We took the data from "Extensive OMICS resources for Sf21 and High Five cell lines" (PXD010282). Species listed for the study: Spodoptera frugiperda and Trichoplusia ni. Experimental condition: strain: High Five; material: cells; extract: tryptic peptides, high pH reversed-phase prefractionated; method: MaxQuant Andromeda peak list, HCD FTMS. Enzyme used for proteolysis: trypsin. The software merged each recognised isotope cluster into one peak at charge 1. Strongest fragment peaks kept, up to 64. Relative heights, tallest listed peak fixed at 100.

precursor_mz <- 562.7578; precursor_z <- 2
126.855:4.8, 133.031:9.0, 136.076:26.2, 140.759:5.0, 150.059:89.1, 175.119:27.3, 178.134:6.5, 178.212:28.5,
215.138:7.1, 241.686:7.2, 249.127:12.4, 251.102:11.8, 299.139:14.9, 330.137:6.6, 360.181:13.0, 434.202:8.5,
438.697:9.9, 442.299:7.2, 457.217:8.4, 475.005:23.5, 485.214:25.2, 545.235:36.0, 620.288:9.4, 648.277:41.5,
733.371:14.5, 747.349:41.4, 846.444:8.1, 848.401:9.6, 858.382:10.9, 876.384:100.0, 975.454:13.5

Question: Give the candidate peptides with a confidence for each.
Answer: SPYHYVEVM, 99%

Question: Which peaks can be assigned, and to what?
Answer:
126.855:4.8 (?), 133.031:9.0 (?), 136.076:26.2 (imm(Y)), 140.759:5.0 (?), 150.059:89.1 (y1), 175.119:27.3 (?), 178.134:6.5 (?), 178.212:28.5 (?),
215.138:7.1 (?), 241.686:7.2 (?), 249.127:12.4 (y2), 251.102:11.8 (?), 299.139:14.9 (?), 330.137:6.6 (?), 360.181:13.0 (?), 434.202:8.5 (?),
438.697:9.9 (b7²⁺), 442.299:7.2 (?), 457.217:8.4 (a4), 475.005:23.5 (?), 485.214:25.2 (b4), 545.235:36.0 (?), 620.288:9.4 (?), 648.277:41.5 (b5),
733.371:14.5 (?), 747.349:41.4 (b6), 846.444:8.1 (?), 848.401:9.6 (?), 858.382:10.9 (b7-H2O), 876.384:100.0 (b7), 975.454:13.5 (b8)

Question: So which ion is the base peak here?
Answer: m/z 876.384, ion b7, the first 7 residues (SPYHYVE), charge 1+.

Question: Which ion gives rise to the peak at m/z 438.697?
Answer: Peak m/z 438.697 -> b7²⁺: the first 7 residues (SPYHYVE), charge 2+.

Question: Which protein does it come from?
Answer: Probable cytosolic Fe-S cluster assembly factor GL21135 (LOC118266622, A0A2H1WWT0, Spodoptera frugiperda), residues 391 to 399 (not unique: other genes encoding it, 1).